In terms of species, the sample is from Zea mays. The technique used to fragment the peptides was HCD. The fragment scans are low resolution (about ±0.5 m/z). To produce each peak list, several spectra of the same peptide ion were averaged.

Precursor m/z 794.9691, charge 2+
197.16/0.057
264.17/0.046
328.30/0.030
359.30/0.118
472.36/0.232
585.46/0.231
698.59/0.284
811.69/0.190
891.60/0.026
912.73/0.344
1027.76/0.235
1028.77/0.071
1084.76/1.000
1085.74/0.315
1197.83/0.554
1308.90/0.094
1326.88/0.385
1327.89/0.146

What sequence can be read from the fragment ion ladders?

The precursor at m/z 794.9691, charge 2+, has a neutral mass of 1587.924 Da.

From a start of water plus a proton (19.018), the y ions read from the C-terminal end:
y ion 359.30: +340.28 = a stretch that the mass alone does not identify
y ion 472.36: +113.06 = L/I
y ion 585.46: +113.10 = L/I
y ion 698.59: +113.13 = L/I
y ion 811.69: +113.10 = L/I
y ion 912.73: +101.04 = T
y ion 1027.76: +115.03 = D
y ion 1084.76: +57.00 = G
y ion 1197.83: +113.07 = L/I
y ion 1326.88: +129.05 = E
Last y -> MH+ (whole peptide): 262.05 = possibly D + F, or D + M(+15.99), or M + M, or V + Y

These steps get as far as [262.05]ELGDTLLLL[340.28], leaving the gaps open. L = Leu or Ile.

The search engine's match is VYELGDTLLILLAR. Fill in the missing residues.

The gap of 262.05 is VY, calculated 262.132.
The gap of 340.28 is LAR, calculated 340.222.
Total: 1587.924 Da calculated, 1587.924 Da from the precursor.

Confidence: 0.99
Ions assigned: 359.30 [y3], 472.36 [y4], 585.46 [y5], 698.59 [y6], 811.69 [y7], 891.60 [b8], 912.73 [y8], 1027.76 [y9], 1028.77 [y9 isotope], 1084.76 [y10], 1085.74 [y10 isotope], 1197.83 [y11], 1308.90 [y12-H2O], 1326.88 [y12], 1327.89 [y12 isotope]